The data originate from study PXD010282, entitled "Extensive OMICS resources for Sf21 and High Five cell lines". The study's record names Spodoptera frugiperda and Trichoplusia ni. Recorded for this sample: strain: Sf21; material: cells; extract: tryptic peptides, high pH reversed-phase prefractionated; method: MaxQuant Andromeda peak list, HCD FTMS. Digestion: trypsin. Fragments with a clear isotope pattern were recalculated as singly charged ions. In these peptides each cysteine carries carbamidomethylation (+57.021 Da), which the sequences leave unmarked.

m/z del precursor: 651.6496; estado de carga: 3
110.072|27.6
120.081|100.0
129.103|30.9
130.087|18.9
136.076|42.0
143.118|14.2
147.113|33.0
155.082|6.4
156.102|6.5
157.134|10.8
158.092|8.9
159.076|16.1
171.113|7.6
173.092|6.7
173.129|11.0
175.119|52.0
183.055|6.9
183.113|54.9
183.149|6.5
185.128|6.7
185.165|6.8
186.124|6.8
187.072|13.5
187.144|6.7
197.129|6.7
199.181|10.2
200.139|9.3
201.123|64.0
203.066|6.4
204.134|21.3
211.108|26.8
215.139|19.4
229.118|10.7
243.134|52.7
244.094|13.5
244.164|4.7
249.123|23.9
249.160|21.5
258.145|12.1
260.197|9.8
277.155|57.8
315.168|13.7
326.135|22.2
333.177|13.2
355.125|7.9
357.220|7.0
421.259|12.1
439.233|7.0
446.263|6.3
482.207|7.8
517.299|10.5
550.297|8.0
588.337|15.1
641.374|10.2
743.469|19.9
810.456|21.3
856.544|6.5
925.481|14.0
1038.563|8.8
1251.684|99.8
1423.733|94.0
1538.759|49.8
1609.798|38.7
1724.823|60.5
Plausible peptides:
* EVDADGDGRIDFLEFVR | 99%
Mods: none; Molecular formula: C85H129N23O30; Monoisotopic mass: 1951.9276 Da; Precursor mass error: -0.3 ppm; Explained intensity: 57%; Bond coverage: 11 of 16; Neutral mass: 1951.927 Da; Residues the ladder does not order: E1-V2, G6-D7, G8-R9, F12-L13, F15-V16
Annotation: Imm-F = 120.081; y1-NH3+ = 158.092; internal DA-CO = 159.076; y1+ = 175.119; internal DA = 187.072; a2+ = 201.123; b2-H2O+ = 211.108; internal LE-CO = 215.139; b2+ = 229.118; internal LE = 243.134; internal ADG = 244.094; b3-H2O+ = 326.135; y3+ = 421.259; y4+ = 550.297; y6+ = 810.456; y7+ = 925.481; y8+ = 1038.563; y10+ = 1251.684; y12+ = 1423.733; y13+ = 1538.759; y14+ = 1609.798; y15+ = 1724.823